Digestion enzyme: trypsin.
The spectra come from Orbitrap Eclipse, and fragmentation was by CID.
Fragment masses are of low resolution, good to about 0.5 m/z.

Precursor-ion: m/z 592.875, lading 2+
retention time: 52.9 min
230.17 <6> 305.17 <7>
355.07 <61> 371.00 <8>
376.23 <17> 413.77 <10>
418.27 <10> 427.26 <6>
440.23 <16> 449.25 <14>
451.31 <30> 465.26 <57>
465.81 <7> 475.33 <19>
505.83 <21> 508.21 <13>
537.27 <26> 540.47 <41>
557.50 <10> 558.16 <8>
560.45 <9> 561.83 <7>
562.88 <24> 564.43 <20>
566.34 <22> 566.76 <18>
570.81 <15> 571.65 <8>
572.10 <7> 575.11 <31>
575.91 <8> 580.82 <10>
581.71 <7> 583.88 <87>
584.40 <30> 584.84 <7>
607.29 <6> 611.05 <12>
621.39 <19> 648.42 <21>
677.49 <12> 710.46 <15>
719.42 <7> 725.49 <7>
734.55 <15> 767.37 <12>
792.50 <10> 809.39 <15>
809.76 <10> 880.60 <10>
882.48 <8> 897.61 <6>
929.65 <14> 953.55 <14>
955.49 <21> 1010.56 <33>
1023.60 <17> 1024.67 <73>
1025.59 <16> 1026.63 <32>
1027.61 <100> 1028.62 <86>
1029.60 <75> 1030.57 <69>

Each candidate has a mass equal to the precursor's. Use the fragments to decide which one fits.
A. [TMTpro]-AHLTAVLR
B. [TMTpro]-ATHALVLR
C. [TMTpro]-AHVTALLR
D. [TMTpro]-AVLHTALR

[TMTpro]-AVLHTALR, choice D.

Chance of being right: 95%
Matched peaks:
b1	376.23
b2	475.33
a3	560.45
prec-H2O(2+)	583.88
y6	710.46
b4	725.49
y7-NH3	792.50
y7	809.39
b6	897.61
b7	1010.56